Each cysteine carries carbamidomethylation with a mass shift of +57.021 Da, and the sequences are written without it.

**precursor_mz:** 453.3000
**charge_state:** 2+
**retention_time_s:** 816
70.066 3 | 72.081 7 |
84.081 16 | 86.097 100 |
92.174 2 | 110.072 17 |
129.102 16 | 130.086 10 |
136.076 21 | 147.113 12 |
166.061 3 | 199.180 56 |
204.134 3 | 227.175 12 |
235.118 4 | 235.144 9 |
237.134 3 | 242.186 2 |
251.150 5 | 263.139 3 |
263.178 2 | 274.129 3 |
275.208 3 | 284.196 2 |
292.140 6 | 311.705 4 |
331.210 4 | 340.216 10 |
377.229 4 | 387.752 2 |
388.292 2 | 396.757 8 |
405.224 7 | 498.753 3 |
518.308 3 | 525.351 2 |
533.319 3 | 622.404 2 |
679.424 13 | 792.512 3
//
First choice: LLGPHLKK - confident
PTMs: none; Chemical formula: C43H76N12O9; Theoretical neutral mass: 904.5858 Da; Mass error: -0.4 ppm; Matched intensity: 82%; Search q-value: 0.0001; Organism: Aliivibrio salmonicida; Observed mass: 904.585 Da; Order not shown by the fragments: none
Peaks accounted for:
70.066 immonium P
84.081 immonium K-NH3
86.097 immonium L/I
110.072 immonium H
129.102 y1-H2O
130.086 y1-NH3
147.113 y1
199.180 a2
227.175 b2
235.118 internal-PH
242.186 internal-LK
251.150 internal-HL
263.178 y4++
275.208 y2
284.196 b3
292.140 internal-GPH
311.705 y5++
340.216 y6++
388.292 y3
396.757 y7++
405.224 internal-LGPH
518.308 b5
525.351 y4
622.404 y5
679.424 y6
792.512 y7

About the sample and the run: Sample source (organism): Aliivibrio salmonicida LFI1238. Enzyme used for proteolysis: trypsin. The measurements used Q Exactive as the mass spectrometer and HCD for fragmentation.